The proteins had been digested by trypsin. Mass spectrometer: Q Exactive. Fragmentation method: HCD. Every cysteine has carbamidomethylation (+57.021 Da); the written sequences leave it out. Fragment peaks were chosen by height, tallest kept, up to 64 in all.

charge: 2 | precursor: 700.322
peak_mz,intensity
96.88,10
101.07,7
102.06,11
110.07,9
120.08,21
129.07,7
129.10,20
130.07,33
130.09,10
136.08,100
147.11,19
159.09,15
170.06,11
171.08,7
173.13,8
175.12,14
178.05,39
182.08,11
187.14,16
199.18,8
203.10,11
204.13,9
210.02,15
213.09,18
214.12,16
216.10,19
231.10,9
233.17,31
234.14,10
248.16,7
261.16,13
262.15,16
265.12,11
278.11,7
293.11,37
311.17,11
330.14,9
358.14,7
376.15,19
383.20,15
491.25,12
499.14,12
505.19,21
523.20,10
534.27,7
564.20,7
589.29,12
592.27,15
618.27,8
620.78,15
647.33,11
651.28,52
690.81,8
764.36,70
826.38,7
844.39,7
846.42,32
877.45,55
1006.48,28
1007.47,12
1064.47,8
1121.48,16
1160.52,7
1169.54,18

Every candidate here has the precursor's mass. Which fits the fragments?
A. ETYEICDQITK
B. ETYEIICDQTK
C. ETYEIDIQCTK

The answer is B.

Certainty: 0.90
Peaks accounted for: 136.08 is imm(Y), 764.36 is y6, 877.45 is y7, 651.28 is y5, 293.11 is int(YE), 1006.48 is y8, 505.19 is b4-H2O, 129.10 is y1-H2O, 147.11 is y1, 376.15 is b3-H2O, 213.09 is b2-H2O, 1169.54 is y9, 491.25 is y4, 102.06 is a1, 203.10 is a2, 265.12 is int(TY), 130.09 is y1-NH3, 523.20 is b4, 231.10 is b2, 618.27 is b5-H2O, 101.07 is imm(Q), 248.16 is y2